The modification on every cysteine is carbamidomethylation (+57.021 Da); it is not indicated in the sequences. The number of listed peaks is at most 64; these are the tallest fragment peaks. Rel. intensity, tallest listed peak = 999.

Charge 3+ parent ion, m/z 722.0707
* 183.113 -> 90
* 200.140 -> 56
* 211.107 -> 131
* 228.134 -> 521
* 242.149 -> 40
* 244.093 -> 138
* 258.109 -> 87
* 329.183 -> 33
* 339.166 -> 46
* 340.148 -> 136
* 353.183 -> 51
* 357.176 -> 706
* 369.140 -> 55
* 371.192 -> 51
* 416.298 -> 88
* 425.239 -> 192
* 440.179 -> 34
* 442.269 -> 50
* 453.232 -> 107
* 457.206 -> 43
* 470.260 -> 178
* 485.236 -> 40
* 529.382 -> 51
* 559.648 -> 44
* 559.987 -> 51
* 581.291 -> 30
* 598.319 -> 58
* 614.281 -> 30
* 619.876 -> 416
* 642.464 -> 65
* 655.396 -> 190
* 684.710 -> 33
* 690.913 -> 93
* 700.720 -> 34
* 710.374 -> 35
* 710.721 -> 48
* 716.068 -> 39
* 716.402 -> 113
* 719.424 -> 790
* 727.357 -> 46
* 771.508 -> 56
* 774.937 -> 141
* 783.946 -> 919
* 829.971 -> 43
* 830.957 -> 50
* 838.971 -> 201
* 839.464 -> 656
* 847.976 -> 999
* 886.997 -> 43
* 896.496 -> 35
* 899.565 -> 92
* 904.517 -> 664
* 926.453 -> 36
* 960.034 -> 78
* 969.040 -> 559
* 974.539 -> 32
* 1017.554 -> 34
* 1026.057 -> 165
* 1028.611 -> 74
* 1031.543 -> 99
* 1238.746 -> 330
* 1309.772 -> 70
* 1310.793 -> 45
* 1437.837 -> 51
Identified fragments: 416.298 is y3 +RLK; 529.382 is y4 +I; 642.464 is y5 +I; 771.508 is y6 +E; 899.565 is y7 +Q; 1028.611 is y8 +E; 1238.746 is y10 +PL; 619.876 is y10++; 1309.772 is y11 +A; 655.396 is y11++; 690.913 is y12++ +A; 1437.837 is y13 +G; 719.424 is y13++; 783.946 is y14++ +E; 847.976 is y15++ +Q; 904.517 is y16++ +L; 969.040 is y17++ +E; 1026.057 is y18++ +N; 228.134 is b2 +LN; 357.176 is b3 +E; 470.260 is b4 +L; 598.319 is b5 +Q; 727.357 is b6 +E; 926.453 is b9 +GAA; 774.937 is y14-H2O++; 838.971 is y15-H2O++; 839.464 is y15-NH3++; 960.034 is y17-H2O++; 1017.554 is y18-NH3++; 211.107 is b2-NH3; 339.166 is b3-H2O; 340.148 is b3-NH3; 453.232 is b4-NH3; 581.291 is b5-NH3; 200.140 is a2; 329.183 is a3; 442.269 is a4; 716.068 is prec-H2O+++; 242.149 is int LQ; 244.093 is int NE; 258.109 is int QE; 353.183 is int ELQ-H2O; 371.192 is int ELQ; 485.236 is int NELQ; 710.374 is int PLEQEI
Sequences that fit:
1. LNELQEGAAPLEQEIIRLK | secure
Mods: none
Theoretical neutral mass: 2163.1899 Da
Error: +0.2 ppm
Intensity explained: 89%
Bond coverage: 15 of 18
Measured neutral mass: 2163.190 Da

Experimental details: The sample: run type: standard. The experiment used HCD for fragmentation. These are synthetic peptides, not a digest.